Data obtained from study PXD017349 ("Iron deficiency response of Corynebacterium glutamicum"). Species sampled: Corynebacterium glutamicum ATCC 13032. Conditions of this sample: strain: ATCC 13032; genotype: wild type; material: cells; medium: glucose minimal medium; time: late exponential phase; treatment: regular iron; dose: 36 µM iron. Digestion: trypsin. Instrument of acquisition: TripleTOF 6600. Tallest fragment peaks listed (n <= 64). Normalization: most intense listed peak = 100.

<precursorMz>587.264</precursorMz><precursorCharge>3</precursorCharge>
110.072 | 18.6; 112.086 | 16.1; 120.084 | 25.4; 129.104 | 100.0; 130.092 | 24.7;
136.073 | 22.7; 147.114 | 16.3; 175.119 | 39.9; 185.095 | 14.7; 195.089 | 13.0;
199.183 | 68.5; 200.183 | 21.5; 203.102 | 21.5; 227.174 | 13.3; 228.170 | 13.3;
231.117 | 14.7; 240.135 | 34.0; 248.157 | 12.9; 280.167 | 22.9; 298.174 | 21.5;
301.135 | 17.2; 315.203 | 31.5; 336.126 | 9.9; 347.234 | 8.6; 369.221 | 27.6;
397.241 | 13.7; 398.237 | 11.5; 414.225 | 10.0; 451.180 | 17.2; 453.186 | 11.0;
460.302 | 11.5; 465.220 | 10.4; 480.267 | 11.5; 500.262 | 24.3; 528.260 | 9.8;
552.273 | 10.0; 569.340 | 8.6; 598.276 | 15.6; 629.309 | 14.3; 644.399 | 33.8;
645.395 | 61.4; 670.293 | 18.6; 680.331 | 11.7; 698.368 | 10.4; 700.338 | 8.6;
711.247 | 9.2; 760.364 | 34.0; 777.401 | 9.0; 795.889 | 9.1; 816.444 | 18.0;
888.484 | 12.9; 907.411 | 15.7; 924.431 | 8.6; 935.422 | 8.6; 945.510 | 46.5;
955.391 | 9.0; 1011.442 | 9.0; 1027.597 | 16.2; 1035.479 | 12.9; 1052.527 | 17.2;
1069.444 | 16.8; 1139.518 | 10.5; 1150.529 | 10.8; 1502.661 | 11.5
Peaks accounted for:
175.119	y1 +R
1052.527	y7
670.293	y10^2 +GDD
1502.661	y11 +Y
629.309	y4-17
760.364	y5-17
907.411	y6-17
1035.479	y7-17
1150.529	y8-17
240.135	b2-18
112.086	imm. R-17
136.073	imm. Y
Candidates, best first:
  EKYGDDQFMEWRR (high, 90%)
Molecular formula: C77H110N22O24S | Calculated monoisotopic mass: 1758.7784 Da | Intensity explained: 20% | Bond coverage: 4 of 12 | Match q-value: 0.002 | Protein match: 2,3-bisphosphoglycerate-dependent phosphoglycerate mutase (gpmA, Q8NTA5) | Location: 105-117 | Protein's organism: Corynebacterium glutamicum | Measured neutral mass: 1758.770 Da